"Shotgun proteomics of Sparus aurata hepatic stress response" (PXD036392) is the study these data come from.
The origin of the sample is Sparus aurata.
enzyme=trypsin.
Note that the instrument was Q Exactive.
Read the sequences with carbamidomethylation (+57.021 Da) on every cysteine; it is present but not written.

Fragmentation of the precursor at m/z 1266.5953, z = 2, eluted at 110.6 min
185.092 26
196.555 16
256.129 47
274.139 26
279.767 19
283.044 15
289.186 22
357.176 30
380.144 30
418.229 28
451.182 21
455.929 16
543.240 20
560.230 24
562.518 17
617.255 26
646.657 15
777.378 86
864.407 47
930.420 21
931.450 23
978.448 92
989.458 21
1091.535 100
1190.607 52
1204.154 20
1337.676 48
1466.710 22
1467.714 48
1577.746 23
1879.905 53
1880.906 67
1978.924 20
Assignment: TTATYDPSTQEFVINSPDFEAAK, confident
PTMs: none; Molecular formula: C112H166N26O41; Monoisotopic mass: 2531.1704 Da; Error: +2.2 ppm; Intensity explained: 80%; Cleavages seen: 11 of 22; Measured neutral mass: 2531.176 Da; Residues the ladder does not order: T1-A3, T4-D6, P7-Q10, P17-F19, A21-K23
Annotation:
- 289.186: y3
- 418.229: y4
- 777.378: y7
- 864.407: y8
- 978.448: y9
- 1091.535: y10
- 1190.607: y11
- 1337.676: y12
- 1466.710: y13
- 1879.905: y17
- 274.139: b3
- 1577.746: y14-NH3
- 931.450: y17-H2O 2+
- 989.458: y18-NH3 2+
- 185.092: b2-H2O
- 256.129: b3-H2O
- 357.176: b4-H2O
- 380.144: int TYD
- 451.182: int ATYD
- 543.240: int PSTQE
- 560.230: int PDFEA
- 1880.906: y17 13C